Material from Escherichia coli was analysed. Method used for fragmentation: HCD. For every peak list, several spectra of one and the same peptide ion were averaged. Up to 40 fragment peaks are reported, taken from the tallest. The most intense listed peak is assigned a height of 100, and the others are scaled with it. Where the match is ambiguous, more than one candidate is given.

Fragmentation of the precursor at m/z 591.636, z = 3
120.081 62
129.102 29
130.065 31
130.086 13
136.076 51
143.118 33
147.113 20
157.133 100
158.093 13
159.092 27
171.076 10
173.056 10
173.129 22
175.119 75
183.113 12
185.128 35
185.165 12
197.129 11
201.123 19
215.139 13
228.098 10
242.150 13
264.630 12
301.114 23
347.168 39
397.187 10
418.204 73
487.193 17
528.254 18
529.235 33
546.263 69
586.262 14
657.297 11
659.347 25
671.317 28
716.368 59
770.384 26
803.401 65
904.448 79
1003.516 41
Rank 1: AIGDQWVVTSGLQAGDR (prob. 99%)
Molecular formula: C76H121N23O26 | Monoisotopic mass: 1771.8853 Da | Intensity explained: 74% | Protein's organism: Escherichia coli
Fragment assignments: y1 175.119, y3 347.168, y4 418.204, y5 546.263, y6 659.347, y7 716.368, y8 803.401, y9 904.448, y10 1003.516, b2 185.128, b3 242.150, b6 671.317, b7 770.384, y1-NH3 158.093, y5-H2O 528.254, y5-NH3 529.235, y5-H2O 2+ 264.630, a2 157.133, internal-GD 173.056, internal-VT-CO 173.129, internal-VT-H2O 183.113, internal-VT 201.123, internal-GDQ 301.114, internal-GDQW 487.193, immonium W 159.092